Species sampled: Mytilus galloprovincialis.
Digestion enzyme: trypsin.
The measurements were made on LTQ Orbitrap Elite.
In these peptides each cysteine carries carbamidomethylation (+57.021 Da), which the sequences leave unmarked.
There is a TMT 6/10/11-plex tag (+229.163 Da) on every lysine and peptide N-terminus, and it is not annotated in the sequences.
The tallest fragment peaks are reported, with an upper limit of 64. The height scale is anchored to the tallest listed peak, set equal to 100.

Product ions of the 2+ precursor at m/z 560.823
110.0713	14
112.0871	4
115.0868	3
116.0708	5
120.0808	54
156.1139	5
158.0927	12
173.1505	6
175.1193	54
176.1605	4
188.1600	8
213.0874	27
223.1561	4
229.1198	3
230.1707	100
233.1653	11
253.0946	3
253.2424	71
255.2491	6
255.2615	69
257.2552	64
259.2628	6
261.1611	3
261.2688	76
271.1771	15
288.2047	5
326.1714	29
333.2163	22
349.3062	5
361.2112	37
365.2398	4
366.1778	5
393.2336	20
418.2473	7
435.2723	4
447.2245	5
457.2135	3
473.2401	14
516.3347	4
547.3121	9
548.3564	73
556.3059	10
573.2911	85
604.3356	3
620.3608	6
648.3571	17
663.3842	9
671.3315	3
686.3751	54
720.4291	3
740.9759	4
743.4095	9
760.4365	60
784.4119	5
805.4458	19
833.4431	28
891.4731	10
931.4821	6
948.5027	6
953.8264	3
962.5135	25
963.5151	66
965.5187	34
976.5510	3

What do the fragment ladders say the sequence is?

The precursor, m/z 560.823 with charge state 2+, has neutral mass 1119.631 Da.

y series from the C-terminal end, starting value H2O + H+ (19.018):
y1 175.1193: +156.1015 = R
y2 288.2047: +113.0854 = L/I
y3 435.2723: +147.0676 = F
y4 548.3564: +113.0841 = L/I
y5 663.3842: +115.0278 = D
y6 760.4365: +97.0523 = P
Difference between MH+ and the last y ion: 360.20 = M with the terminal +229.16

b series, reading in from the N-terminus, initial value a proton (1.007):
b1 361.2112: +360.2039 = M with the terminal +229.16
b3 573.2911: +212.0799 = possibly D + P (order not shown)
b4 686.3751: +113.0840 = L/I
b5 833.4431: +147.0680 = F
MH+ - H2O - last b ion: 269.19 = possibly L/I + R (order not shown)

The matched peptide reads MPDLFIR and has a calculated mass of 1119.631 Da. The masses do not tell L from I, so that choice is not read from the ladders.

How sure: 99%
Identified fragments: y1 at 175.12, y2 at 288.20, y3 at 435.27, y4 at 548.36, y5 at 663.38, y6 at 760.44, b1 at 361.21, b3 at 573.29, b4 at 686.38, b5 at 833.44, y1-NH3 at 158.09, y2-NH3 at 271.18, y3-NH3 at 418.25, y6-NH3 at 743.41, a1 at 333.22, a5 at 805.45, internal PDL at 326.17, internal PDLF at 473.24, R-NH3 immonium at 112.09, F immonium at 120.08, intact tag at 230.17